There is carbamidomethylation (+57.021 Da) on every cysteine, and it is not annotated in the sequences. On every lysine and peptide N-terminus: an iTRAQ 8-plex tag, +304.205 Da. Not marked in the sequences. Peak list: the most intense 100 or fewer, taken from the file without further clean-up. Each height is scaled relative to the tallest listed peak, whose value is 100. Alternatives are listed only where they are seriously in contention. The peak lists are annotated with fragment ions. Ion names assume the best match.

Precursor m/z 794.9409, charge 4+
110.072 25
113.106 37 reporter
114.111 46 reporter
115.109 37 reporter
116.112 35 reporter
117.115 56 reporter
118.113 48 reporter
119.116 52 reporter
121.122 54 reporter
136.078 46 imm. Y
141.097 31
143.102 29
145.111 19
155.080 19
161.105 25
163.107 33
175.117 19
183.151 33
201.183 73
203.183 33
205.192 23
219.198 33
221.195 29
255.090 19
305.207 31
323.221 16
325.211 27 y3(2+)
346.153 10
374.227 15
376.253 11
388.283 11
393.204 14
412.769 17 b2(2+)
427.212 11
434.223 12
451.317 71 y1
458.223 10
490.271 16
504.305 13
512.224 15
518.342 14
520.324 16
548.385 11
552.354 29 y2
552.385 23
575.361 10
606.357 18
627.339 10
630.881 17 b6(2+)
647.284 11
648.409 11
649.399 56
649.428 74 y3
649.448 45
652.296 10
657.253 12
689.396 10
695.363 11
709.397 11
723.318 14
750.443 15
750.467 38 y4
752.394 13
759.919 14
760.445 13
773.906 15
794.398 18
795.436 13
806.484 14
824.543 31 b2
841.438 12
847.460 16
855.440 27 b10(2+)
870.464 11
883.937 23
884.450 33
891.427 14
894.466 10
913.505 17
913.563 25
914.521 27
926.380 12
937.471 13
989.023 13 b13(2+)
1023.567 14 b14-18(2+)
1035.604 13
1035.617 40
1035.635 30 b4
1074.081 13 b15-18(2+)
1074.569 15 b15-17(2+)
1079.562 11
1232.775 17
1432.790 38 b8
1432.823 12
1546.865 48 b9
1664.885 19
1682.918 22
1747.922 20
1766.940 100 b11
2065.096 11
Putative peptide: SKPNPQGDNYGPISTVYTPTK [99%]
Mods: only the fixed ones; Theoretical neutral mass: 3175.7282 Da; Precursor error: +2.0 ppm; Neutral mass: 3175.734 Da; Peptide ends: one end was not made by the enzyme

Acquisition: The sample analysed here came from Arachis hypogaea. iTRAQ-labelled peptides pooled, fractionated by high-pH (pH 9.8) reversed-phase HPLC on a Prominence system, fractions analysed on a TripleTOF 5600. Experimental condition: run type: fraction series; material: shell; extract: high-pH reversed-phase peptide fraction; itraq channels: mixed treatment conditions. Digestion was done with trypsin. The data come from TripleTOF 5600.